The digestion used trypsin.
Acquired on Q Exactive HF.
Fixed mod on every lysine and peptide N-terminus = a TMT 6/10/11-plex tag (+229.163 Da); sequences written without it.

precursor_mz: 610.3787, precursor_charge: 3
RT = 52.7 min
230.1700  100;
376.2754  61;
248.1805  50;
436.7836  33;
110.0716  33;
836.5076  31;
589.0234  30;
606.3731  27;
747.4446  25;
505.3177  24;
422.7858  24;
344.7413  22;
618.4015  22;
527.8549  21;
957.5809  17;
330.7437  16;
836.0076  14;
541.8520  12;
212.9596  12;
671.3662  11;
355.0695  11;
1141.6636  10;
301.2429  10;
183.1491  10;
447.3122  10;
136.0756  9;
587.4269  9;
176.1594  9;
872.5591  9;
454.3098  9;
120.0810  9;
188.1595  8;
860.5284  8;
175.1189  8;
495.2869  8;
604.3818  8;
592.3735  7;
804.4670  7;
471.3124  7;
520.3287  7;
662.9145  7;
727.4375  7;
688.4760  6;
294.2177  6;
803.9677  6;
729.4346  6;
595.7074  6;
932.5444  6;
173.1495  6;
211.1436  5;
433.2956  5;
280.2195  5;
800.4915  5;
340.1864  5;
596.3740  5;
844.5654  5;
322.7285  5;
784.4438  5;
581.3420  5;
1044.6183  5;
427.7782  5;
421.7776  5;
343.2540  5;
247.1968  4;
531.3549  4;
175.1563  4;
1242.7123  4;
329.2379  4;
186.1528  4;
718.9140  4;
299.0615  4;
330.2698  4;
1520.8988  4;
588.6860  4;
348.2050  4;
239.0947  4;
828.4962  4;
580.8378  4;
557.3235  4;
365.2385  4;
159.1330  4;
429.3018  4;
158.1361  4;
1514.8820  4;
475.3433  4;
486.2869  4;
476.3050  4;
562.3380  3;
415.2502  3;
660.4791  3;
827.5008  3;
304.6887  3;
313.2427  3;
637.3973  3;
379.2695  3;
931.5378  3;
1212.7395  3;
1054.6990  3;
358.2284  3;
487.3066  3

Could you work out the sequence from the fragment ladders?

With m/z 610.3787 and charge 3+, the precursor has a neutral mass of 1828.114 Da.

y-ion ladder, read starting at the C-terminus, from H2O plus a proton (19.018):
y1 376.2754: +357.2576 = K(+229.16)
y2 505.3177: +129.0423 = E
y3 618.4015: +113.0838 = L/I
y4 747.4446: +129.0431 = E
y5 860.5284: +113.0838 = L/I
y6 957.5809: +97.0525 = P
y7 1044.6183: +87.0374 = S
y8 1141.6636: +97.0453 = P
y9 1242.7123: +101.0487 = T
Mass difference, last y ion to MH+: 586.41 = K(+229.16) with the terminal +229.16

b series, reading in from the N-terminus, initial value a proton (1.007):
b1 587.4269: +586.4196 = K(+229.16) with the terminal +229.16
b2 688.4760: +101.0491 = T
b4 872.5591: +184.0831 = perhaps P + S (order unknown)

Match: KTPSPIELEK, calculated mass 1828.128 Da. The masses do not tell L from I, so that choice is not read from the ladders.

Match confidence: 0.99
Peak identities:
| m/z | ion |
|---|---|
| 376.28 | y1 +K |
| 505.32 | y2 +E |
| 618.40 | y3 +L |
| 747.44 | y4 +E |
| 860.53 | y5 +I |
| 957.58 | y6 +P |
| 1044.62 | y7 +S |
| 1141.66 | y8 +P |
| 1242.71 | y9 +T |
| 587.43 | b1 +K |
| 294.22 | b1 2+ |
| 688.48 | b2 +T |
| 344.74 | b2 2+ |
| 872.56 | b4 +PS |
| 436.78 | b4 2+ |
| 541.85 | b6 2+ +PI |
| 606.37 | b7 2+ +E |
| 662.91 | b8 2+ +L |
| 727.44 | b9 2+ +E |
| 487.31 | y2-H2O |
| 729.43 | y4-H2O |
| 427.78 | b4-H2O 2+ |
| 476.31 | b5-H2O 2+ |
| 660.48 | a2 |
| 844.57 | a4 |
| 604.38 | precursor-H2O 3+ |
| 340.19 | internal PIE |
| 230.17 | cleaved tag |